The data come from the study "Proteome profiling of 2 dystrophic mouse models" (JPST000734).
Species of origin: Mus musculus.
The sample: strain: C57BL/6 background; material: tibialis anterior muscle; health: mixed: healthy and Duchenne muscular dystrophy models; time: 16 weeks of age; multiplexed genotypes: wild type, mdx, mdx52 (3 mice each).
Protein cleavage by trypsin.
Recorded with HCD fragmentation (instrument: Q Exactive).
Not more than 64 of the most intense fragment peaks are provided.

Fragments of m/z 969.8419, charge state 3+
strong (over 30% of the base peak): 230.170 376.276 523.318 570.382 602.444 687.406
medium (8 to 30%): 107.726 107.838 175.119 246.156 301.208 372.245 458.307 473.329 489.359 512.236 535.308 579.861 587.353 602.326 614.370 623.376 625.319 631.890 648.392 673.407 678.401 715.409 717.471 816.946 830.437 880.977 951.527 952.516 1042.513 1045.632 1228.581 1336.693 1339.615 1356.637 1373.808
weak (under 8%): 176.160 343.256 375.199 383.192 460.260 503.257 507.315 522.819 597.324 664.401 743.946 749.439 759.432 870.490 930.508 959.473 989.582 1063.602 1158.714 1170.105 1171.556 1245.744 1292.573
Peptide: (+229.16)-K(+229.16)LETDISQIQGEM(+15.99)EDIVQEAR isolated at M+1 [80%]; or (+229.16)-K(+229.16)LETDISQIQ(+0.98)GEM(+15.99)EDIVQEAR [5%]
Measured neutral mass: 2906.504 Da (M+1 peak)
Ion assignments (first sequence): 175.119 y1; 230.170 tag ion; 246.156 y2; 375.199 y3; 503.257 y4; 523.318 b5^2; 579.861 b6^2; 602.326 y5; 614.370 b7-18^2; 623.376 b7^2; 678.401 b8-18^2; 687.406 b8^2; 715.409 y6; 743.946 b9^2; 830.437 y7; 959.473 y8; 1042.513 y9-64; 1045.632 b5; 1158.714 b6; 1171.556 y10-64; 1228.581 y11-64; 1245.744 b7; 1292.573 y11; 1356.637 y12-64; 1373.808 b8